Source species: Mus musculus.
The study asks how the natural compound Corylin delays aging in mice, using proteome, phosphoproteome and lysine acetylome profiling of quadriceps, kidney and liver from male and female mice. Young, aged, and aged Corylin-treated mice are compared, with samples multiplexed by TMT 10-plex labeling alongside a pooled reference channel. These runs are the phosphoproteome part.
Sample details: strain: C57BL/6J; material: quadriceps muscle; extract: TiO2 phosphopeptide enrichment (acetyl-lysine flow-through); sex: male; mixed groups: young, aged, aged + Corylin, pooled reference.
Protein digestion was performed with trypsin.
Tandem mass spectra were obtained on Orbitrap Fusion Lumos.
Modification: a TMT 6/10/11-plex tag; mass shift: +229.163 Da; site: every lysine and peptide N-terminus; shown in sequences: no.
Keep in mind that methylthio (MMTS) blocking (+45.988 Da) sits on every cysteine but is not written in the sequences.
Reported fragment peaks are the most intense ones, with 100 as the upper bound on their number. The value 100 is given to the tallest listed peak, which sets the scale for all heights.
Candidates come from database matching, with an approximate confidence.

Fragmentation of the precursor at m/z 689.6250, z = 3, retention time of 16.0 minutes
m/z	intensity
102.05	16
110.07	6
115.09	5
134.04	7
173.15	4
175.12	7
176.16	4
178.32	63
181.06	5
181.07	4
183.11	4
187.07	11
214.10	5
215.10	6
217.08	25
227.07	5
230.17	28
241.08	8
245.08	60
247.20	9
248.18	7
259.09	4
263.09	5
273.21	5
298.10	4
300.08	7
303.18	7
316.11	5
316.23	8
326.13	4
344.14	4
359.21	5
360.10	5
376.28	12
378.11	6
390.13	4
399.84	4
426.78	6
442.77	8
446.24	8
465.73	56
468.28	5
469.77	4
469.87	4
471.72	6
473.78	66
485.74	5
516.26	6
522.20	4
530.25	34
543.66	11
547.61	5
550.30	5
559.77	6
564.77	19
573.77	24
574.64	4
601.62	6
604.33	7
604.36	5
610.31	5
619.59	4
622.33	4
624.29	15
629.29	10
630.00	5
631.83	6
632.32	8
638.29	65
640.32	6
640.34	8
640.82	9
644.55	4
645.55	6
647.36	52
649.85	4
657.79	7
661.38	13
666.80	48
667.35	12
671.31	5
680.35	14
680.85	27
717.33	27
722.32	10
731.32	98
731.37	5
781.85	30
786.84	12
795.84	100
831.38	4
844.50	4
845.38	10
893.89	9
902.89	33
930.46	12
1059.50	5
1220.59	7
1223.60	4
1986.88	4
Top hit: RGGGSGGGDESEGEEVDED (near certain, 99%)
Modified residues: only the fixed ones | Molecular formula: C76[13C]4H124N23[15N]O40 | Calculated monoisotopic mass: 2065.8511 Da | Matched intensity: 54% | Protein: Transcriptional regulator protein Pur-beta (Purb, O35295) | Protein's organism: Mus musculus | Measured neutral mass: 2065.853 Da
Identified fragments:
| m/z | ion |
|---|---|
| 134.04 | y1 |
| 263.09 | y2 |
| 378.11 | y3 |
| 930.46 | b9 |
| 465.73 | b9^2 |
| 1059.50 | b10 |
| 530.25 | b10^2 |
| 573.77 | b11^2 |
| 638.29 | b12^2 |
| 666.80 | b13^2 |
| 731.32 | b14^2 |
| 795.84 | b15^2 |
| 845.38 | b16^2 |
| 902.89 | b17^2 |
| 245.08 | y2-H2O |
| 360.10 | y3-H2O |
| 564.77 | b11-H2O^2 |
| 629.29 | b12-H2O^2 |
| 657.79 | b13-H2O^2 |
| 722.32 | b14-H2O^2 |
| 786.84 | b15-H2O^2 |
| 893.89 | b17-H2O^2 |
| 187.07 | int(EG) |
| 215.10 | int(VD) |
| 217.08 | int(ES) |
| 241.08 | int(EE-H2O) |
| 259.09 | int(EE) |
| 298.10 | int(EGE-H2O) |
| 316.11 | int(EGE) |
| 326.13 | int(EVD-H2O) |
| 344.14 | int(EVD) |
| 102.05 | immonium E |
| 230.17 | tag ion |